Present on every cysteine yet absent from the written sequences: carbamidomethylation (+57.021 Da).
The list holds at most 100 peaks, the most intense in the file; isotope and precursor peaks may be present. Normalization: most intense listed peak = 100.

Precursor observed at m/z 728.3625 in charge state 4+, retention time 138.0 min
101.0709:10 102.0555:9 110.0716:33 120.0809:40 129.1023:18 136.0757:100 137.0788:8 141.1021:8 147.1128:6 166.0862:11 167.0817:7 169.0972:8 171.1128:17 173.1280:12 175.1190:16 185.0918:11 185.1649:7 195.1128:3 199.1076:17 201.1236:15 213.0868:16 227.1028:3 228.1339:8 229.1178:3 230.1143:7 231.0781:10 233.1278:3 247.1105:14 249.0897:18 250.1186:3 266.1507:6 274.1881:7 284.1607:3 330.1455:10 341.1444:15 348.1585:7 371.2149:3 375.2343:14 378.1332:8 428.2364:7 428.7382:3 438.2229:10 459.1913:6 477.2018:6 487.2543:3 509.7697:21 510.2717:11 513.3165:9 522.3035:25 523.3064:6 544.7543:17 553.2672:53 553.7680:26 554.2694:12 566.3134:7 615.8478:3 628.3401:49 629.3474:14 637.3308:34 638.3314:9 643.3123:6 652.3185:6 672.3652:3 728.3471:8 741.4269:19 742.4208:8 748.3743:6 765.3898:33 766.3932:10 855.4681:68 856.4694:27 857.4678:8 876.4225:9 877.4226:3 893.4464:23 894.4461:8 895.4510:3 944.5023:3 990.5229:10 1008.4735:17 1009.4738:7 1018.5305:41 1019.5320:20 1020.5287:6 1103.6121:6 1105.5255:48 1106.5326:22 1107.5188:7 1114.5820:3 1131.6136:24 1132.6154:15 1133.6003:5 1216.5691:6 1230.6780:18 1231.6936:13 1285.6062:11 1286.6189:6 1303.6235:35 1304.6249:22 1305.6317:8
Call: RLSGVDLNYLVM(+15.99)TEPTPDQQDFTVR (confidence 99%)
Chemical formula: C126H200N34O43S; Calculated mass: 2909.4229 Da; Intensity explained: 86%
Ion assignments:
Q immonium	101.0709
E immonium	102.0555
F immonium	120.0809
Y immonium	136.0757
Y immonium isotope	137.0788
int(PT-CO)	171.1128
int(LS-CO)	173.1280
y_1	175.1190
int(PD-CO)	185.0918
int(PT)	199.1076
int(LS)	201.1236
int(PD)	213.0868
int(EP)	227.1028
int(LN)	228.1339
int(DL)	229.1178
int(M(+15.99)T-H2O)	231.0781
int(VM(+15.99))	247.1105
int(M(+15.99)T)	249.0897
y_2	274.1881
int(VM(+15.99)T-H2O)	330.1455
int(PDQ)	341.1444
int(VM(+15.99)T)	348.1585
b_7++	371.2149
y_3	375.2343
int(M(+15.99)TE)	378.1332
b_8++	428.2364
b_8++ isotope	428.7382
y_7-H2O++	438.2229
int(VM(+15.99)TE)	477.2018
b_9++	509.7697
b_9++ isotope	510.2717
b_5	513.3165
y_4	522.3035
y_4 isotope	523.3064
y_9-NH3++	544.7543
y_9++	553.2672
y_9++ isotope	553.7680
y_9++ 2nd isotope	554.2694
b_10++	566.3134
b_11++	615.8478
b_6	628.3401
b_6 isotope	629.3474
y_5	637.3308
y_5 isotope	638.3314
y_11-H2O++	643.3123
y_11++	652.3185
b_7	741.4269
y_6	765.3898
y_6 isotope	766.3932
b_8	855.4681
b_8 isotope	856.4694
b_8 2nd isotope	857.4678
y_7-NH3	876.4225
y_7-NH3 isotope	877.4226
y_7	893.4464
y_7 isotope	894.4461
y_7 2nd isotope	895.4510
y_8	1008.4735
y_8 isotope	1009.4738
b_9	1018.5305
b_9 isotope	1019.5320
b_9 2nd isotope	1020.5287
y_9	1105.5255
y_9 isotope	1106.5326
b_10-NH3	1114.5820
b_10	1131.6136
b_10 isotope	1132.6154
b_11	1230.6780
y_11-H2O	1285.6062
y_11-H2O isotope	1286.6189
y_11	1303.6235
y_11 isotope	1304.6249
y_11 2nd isotope	1305.6317

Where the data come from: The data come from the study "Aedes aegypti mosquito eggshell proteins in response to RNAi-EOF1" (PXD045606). Taxon: Aedes aegypti aegypti. Recorded for this sample: material: eggshell from mature ovarian follicles; extract: 6 M guanidine hydrochloride extraction, gel band; time: 4 days after blood meal. The sample was digested using trypsin. MS/MS acquired on Q Exactive Plus.